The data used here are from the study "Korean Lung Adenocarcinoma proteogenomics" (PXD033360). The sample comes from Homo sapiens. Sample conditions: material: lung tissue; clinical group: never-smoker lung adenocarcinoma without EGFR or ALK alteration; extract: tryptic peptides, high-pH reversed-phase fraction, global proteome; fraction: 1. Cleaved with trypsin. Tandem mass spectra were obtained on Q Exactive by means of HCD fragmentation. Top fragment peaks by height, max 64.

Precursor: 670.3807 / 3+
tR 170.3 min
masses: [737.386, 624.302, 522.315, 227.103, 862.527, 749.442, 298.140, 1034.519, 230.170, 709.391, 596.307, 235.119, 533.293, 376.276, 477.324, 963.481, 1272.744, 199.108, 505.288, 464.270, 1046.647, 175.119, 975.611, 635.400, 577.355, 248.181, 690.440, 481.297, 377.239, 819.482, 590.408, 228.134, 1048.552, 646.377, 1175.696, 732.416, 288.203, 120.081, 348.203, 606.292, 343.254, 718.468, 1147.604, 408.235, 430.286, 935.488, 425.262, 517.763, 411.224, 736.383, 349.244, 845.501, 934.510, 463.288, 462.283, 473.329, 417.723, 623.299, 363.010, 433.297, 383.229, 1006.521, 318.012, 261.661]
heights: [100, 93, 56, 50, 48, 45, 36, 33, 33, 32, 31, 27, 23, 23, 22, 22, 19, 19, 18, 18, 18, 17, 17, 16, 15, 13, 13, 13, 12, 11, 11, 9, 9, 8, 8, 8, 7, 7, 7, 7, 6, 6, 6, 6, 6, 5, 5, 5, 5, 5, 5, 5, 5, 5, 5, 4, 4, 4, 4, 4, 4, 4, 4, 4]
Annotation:
- 175.12: y1 +R
- 288.20: y2 +L
- 425.26: y3 +H
- 522.32: y4 +P
- 261.66: y4^2
- 635.40: y5 +L
- 749.44: y6 +N
- 862.53: y7 +L
- 975.61: y8 +I
- 1046.65: y9 +A
- 1175.70: y10 +E
- 1272.74: y11 +P
- 377.24: b1 +(tmt)-F
- 464.27: b2 +S
- 624.30: b3 +C(cam)
- 737.39: b4 +I
- 963.48: b6 +PE
- 1034.52: b7 +A
- 1147.60: b8 +I
- 408.24: y3-NH3
- 505.29: y4-NH3
- 732.42: y6-NH3
- 845.50: y7-NH3
- 606.29: b3-H2O
- 349.24: a1
- 596.31: a3
- 709.39: a4
- 935.49: a6
- 1006.52: a7
- 199.11: int. PE-CO
- 227.10: int. PE
- 228.13: int. LN
- 235.12: int. PH
- 298.14: int. PEA
- 348.20: int. LPH
- 411.22: int. IPEA
- 120.08: F immonium
- 230.17: tag ion
Putative IDs:
  (tmt)-FSC(cam)IPEAILNLPHLR (high)
Modified residues: a TMT 6/10/11-plex tag on the N-terminus and carbamidomethylation on C3 | Monoisotopic mass: 2008.1131 Da | Matched intensity: 79% | Source protein: Leucine-rich repeat serine/threonine-protein kinase 2 (LRRK2, Q5S007) | Protein's organism: Homo sapiens | Observed mass: 2008.120 Da | Stretches of unproven order: none